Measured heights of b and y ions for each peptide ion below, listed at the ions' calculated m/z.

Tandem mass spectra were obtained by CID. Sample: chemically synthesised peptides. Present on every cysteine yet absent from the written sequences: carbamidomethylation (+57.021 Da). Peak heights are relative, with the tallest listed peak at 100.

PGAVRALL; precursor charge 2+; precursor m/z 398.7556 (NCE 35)
132.102 <8%> (y1+)
155.081 <19%> (b2+)
226.119 <14%> (b3+)
241.148 <8%> (b5++)
245.186 <4%> (y2+)
276.666 <9%> (b6++)
286.200 <2%> (y5++)
321.719 <2%> (y6++)
325.187 <5%> (b4+)
333.208 <100%> (b7++)
350.229 <1%> (y7++)
472.324 <19%> (y4+)
481.288 <7%> (b5+)
552.325 <9%> (b6+)
571.393 <23%> (y5+)
642.430 <42%> (y6+)
665.409 <29%> (b7+)
699.451 <86%> (y7+)

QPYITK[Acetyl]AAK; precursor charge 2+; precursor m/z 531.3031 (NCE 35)
218.150 <10%> (y2+)
226.119 <2%> (b2+)
289.187 <12%> (y3+)
387.213 <2%> (b6++)
418.747 <56%> (y7++)
422.732 <2%> (b7++)
458.250 <7%> (b8++)
459.293 <23%> (y4+)
467.274 <2%> (y8++)
560.340 <100%> (y5+)
673.424 <14%> (y6+)
773.419 <1%> (b6+)
836.488 <13%> (y7+)
844.456 <2%> (b7+)
915.493 <7%> (b8+)
933.540 <2%> (y8+)

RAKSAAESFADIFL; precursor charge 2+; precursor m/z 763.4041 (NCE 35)
228.146 <2%> (b2+)
279.170 <7%> (y2+)
356.240 <4%> (b3+)
357.698 <2%> (b7++)
392.254 <4%> (y3+)
401.214 <2%> (b8++)
443.272 <5%> (b4+)
474.749 <5%> (b9++)
507.281 <5%> (y4+)
510.267 <8%> (b10++)
514.310 <6%> (b5+)
567.781 <100%> (b11++)
578.318 <2%> (y5+)
585.347 <13%> (b6+)
624.323 <60%> (b12++)
649.835 <12%> (y12++)
685.354 <7%> (y13++)
697.857 <50%> (b13++)
714.389 <33%> (b7+)
725.387 <5%> (y6+)
801.421 <8%> (b8+)
812.419 <2%> (y7+)
941.461 <3%> (y8+)
948.490 <15%> (b9+)
1012.499 <4%> (y9+)
1019.527 <17%> (b10+)
1134.554 <28%> (b11+)
1247.638 <18%> (b12+)
1298.663 <2%> (y12+)

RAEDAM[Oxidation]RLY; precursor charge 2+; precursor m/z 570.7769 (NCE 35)
345.647 <20%> (b6++)
423.698 <8%> (b7++)
457.208 <16%> (y7++)
472.215 <48%> (b4+)
480.240 <100%> (b8++)
669.339 <28%> (y5+)
959.473 <4%> (b8+)

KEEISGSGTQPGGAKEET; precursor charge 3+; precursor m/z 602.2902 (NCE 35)
387.187 <2%> (b3+)
394.693 <100%> (y8++)
445.217 <7%> (b9++)
458.722 <3%> (y9++)
500.271 <58%> (b4+)
506.246 <3%> (y4+)
509.246 <39%> (y10++)
537.757 <2%> (y11++)
557.772 <3%> (b11++)
577.283 <4%> (y5+)
586.283 <4%> (b12++)
587.304 <3%> (b5+)
614.794 <1%> (b13++)
634.304 <6%> (y6+)
644.325 <2%> (b6+)
650.312 <3%> (b14++)
653.299 <4%> (y14++)
691.326 <7%> (y7+)
714.360 <5%> (b15++)
731.357 <3%> (b7+)
778.881 <10%> (b16++)
788.378 <79%> (y8+)
843.402 <29%> (b17++)
889.426 <7%> (b9+)
1017.485 <40%> (y10+)